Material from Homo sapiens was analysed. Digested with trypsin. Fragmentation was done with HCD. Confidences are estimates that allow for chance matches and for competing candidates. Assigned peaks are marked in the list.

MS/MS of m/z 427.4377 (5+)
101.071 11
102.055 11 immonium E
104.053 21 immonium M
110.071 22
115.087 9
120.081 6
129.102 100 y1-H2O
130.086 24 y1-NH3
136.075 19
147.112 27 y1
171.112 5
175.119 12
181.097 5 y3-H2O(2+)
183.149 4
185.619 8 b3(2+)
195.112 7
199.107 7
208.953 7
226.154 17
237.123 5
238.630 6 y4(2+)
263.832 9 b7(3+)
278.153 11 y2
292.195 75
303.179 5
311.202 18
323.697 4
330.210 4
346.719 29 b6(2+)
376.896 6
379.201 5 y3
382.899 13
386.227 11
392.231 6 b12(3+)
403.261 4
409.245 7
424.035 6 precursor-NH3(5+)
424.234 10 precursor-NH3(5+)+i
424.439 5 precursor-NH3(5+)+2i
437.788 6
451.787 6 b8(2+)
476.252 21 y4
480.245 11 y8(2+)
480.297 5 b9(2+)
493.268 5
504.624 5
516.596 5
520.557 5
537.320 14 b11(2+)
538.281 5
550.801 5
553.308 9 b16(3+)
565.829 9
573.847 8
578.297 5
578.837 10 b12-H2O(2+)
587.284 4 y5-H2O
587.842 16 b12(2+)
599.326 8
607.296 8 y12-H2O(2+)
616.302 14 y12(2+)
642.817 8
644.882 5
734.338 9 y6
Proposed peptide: RGRPPKPLGGGTPKEEPTMK, almost certain
Monoisotopic mass: 2132.1524 Da
Precursor mass error: -0.2 ppm
Intensity explained: 53%
Protein match: Sister chromatid cohesion protein PDS5 homolog B (PDS5B, Q9NTI5)
Protein positions: 1290-1309
Species: Homo sapiens
Precursor neutral mass: 2132.152 Da
Residues whose order the peaks leave open: R1-R3, P4-K6, P13-K14